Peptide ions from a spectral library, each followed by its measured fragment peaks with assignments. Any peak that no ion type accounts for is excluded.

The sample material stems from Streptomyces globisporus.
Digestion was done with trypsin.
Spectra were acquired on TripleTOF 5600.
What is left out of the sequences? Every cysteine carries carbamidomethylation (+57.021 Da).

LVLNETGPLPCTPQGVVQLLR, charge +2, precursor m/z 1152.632
70.067 : 83 imm P
86.098 : 386 imm L/I
175.121 : 231 y1
185.166 : 173 a2
288.202 : 76 y2
326.248 : 93 b3
357.173 : 137 internal LNE
401.283 : 137 y3
456.242 : 81 internal VLNE
569.327 : 103 b5
628.409 : 169 y5
784.499 : 177 y7
1009.613 : 670 y9
1110.657 : 138 y10
1367.745 : 999 y12
1480.836 : 102 y13
Assignment confidence: 0.99

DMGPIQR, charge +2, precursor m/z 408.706
175.122 : 206 y1
219.076 : 551 a2
247.076 : 171 b2
257.163 : 274 y4 2+
286.155 : 39 y2-NH3
303.178 : 109 y2
304.094 : 40 b3
416.255 : 144 y3
513.315 : 172 y4
553.316 : 48 y5-NH3
570.330 : 999 y5
Assignment confidence: 0.98

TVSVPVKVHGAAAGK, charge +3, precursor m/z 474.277
70.068 : 39 imm P
72.083 : 43 imm V
110.073 : 39 imm H
147.115 : 129 y1
169.135 : 70 internal VP-CO
173.130 : 999 a2
197.130 : 70 internal VP
201.126 : 461 b2
229.124 : 34 y6-NH3 2+
270.149 : 42 b3-H2O
288.155 : 100 b3
369.211 : 80 b4-H2O
517.804 : 645 y11 2+
567.340 : 136 y12 2+
610.858 : 753 y13 2+
611.330 : 79 y7
710.386 : 61 y8
838.489 : 81 y9
1034.619 : 97 y11
Assignment confidence: 0.99

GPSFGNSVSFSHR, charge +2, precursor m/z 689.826
110.071 : 224 imm H
155.081 : 344 b2
175.118 : 491 y1
495.744 : 345 y9 2+
633.318 : 496 y5
661.320 : 271 y12 2+
819.415 : 654 y7
933.445 : 281 y8
972.458 : 236 y9-H2O
990.473 : 999 y9
1137.540 : 303 y10
1224.574 : 408 y11
Assignment confidence: 0.99

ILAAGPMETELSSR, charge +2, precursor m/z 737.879
86.097 : 343 imm L/I
199.181 : 500 a2
227.178 : 572 b2
256.166 : 71 internal LAA
262.156 : 62 y2
298.215 : 261 b3
313.188 : 108 internal LAAG
349.180 : 64 y3
369.256 : 57 b4
426.278 : 50 b5
462.259 : 138 y4
525.242 : 149 y9 2+
553.756 : 61 y10 2+
624.799 : 105 y12 2+
692.361 : 127 y6
821.402 : 318 y7
952.447 : 170 y8
1032.463 : 58 y9-NH3
1049.503 : 711 y9
1088.513 : 80 y10-H2O
1106.519 : 999 y10
1177.550 : 279 y11
1248.583 : 731 y12
1361.692 : 63 y13
Assignment confidence: 0.99